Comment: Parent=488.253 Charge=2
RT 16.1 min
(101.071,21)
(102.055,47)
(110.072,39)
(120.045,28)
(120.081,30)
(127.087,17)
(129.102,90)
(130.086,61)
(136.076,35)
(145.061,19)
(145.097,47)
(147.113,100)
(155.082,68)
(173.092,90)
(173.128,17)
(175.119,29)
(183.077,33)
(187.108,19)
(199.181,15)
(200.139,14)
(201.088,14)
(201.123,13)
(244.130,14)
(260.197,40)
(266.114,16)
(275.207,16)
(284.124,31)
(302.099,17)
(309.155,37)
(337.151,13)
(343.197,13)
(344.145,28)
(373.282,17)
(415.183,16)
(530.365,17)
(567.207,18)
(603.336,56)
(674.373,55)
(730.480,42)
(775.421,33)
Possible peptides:
1) EATADDLIK - 0.99
Modified residues: none
Theoretical neutral mass: 974.4920 Da
Matched intensity: 56%
From protein: DNA damage-binding protein 1 (DDB1, Q16531)
Protein positions: 1123-1131
Species: Homo sapiens
Ion assignments: 147.113 y1 | 260.197 y2 | 373.282 y3 | 603.336 y5 | 674.373 y6 | 775.421 y7 | 201.088 b2 | 129.102 y1-H2O | 130.086 y1-NH3 | 183.077 b2-H2O | 284.124 b3-H2O | 102.055 a1 | 173.092 a2 | 244.130 internal-ATA | 302.099 internal-ADD | 344.145 internal-DDL | 415.183 internal-ADDL

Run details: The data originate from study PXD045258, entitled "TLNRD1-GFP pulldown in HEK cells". The sample under study is from Homo sapiens. Cleaved with trypsin. Instrument = Orbitrap Fusion Lumos; fragmentation = HCD.